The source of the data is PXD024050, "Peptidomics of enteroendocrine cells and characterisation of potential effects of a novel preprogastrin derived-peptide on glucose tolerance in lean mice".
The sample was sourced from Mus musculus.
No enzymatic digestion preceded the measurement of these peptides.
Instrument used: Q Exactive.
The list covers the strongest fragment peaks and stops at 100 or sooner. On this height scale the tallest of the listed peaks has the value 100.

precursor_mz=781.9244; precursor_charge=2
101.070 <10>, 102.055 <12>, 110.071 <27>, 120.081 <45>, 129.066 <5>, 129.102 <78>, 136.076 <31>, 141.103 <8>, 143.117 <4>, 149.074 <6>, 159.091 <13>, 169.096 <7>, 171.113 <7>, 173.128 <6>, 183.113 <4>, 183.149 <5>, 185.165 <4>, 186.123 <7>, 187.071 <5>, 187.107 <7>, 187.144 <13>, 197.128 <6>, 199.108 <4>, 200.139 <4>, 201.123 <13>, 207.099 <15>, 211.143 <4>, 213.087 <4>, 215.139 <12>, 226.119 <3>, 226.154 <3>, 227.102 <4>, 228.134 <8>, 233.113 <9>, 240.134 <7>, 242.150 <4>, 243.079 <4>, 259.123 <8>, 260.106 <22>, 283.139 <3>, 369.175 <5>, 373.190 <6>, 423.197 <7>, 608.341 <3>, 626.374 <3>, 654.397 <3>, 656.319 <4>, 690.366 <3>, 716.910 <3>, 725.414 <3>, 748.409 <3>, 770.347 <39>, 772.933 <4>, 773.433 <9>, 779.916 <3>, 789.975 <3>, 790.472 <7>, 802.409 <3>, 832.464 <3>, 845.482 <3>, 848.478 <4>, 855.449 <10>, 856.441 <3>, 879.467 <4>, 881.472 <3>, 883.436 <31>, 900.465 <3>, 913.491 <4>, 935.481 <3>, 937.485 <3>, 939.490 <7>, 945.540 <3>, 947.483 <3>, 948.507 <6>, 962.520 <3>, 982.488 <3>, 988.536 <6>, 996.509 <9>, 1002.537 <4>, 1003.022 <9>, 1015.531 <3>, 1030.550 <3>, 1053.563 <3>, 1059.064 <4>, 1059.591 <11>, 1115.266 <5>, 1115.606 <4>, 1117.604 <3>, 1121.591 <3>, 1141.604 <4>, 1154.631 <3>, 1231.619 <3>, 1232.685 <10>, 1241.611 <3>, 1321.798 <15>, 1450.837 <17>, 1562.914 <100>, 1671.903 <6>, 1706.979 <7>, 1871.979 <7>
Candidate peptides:
1. KEQDGLIAFLQLTS, 0.90
Chemical formula: C70H115N17O23; Calculated monoisotopic mass: 1561.8352 Da; Precursor mass error: -0.6 ppm; Explained intensity: 13%; Backbone bonds with an ion: 4 of 13; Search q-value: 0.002; From protein: MKIAA0225 protein (Nup205, Q6ZQG1); Location: 651-664; Protein's organism: Mus musculus; Residues the ladder does not order: K1-A8, Q11-L12, T13-S14
Labelled peaks:
m/z 207.099: y2
m/z 855.449: b8
m/z 1002.537: b9
m/z 1115.606: b10
m/z 240.134: b2-H2O
m/z 369.175: b3-NH3
m/z 772.933: prec-H2O++
m/z 101.070: imm(Q)
m/z 102.055: imm(E)
m/z 120.081: imm(F)